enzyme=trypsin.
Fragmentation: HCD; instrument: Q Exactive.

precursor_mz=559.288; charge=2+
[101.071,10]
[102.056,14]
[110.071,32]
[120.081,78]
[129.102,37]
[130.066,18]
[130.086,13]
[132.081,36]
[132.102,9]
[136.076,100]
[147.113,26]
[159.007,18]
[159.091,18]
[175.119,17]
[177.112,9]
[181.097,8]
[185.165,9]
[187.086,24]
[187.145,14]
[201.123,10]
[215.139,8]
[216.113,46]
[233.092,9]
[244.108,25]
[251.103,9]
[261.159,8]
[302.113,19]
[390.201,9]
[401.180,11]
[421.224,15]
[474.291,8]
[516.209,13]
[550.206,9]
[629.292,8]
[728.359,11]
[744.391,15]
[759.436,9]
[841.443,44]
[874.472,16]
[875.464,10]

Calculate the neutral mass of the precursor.
With 1.00728 as the proton mass, (m/z − 1.00728) × 2 = 1116.561 Da.

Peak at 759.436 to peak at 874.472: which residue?
Peak-to-peak difference 115.036; matches aspartate (D), residue mass 115.027.

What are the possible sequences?
GWDWVDLVK (prob. 99%)

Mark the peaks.
mz,ion
147.113,y1
474.291,y4
759.436,y6
874.472,y7
244.108,b2
129.102,y1-H2O
130.086,y1-NH3
216.113,a2
401.180,DWV internal
516.209,DWVD internal
159.091,immonium W

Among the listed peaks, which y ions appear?
y1, y4, y6 and y7.

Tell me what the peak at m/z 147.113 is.
The ion y1 gives the peak at m/z 147.113; it corresponds to the last residue (K), charge 1+.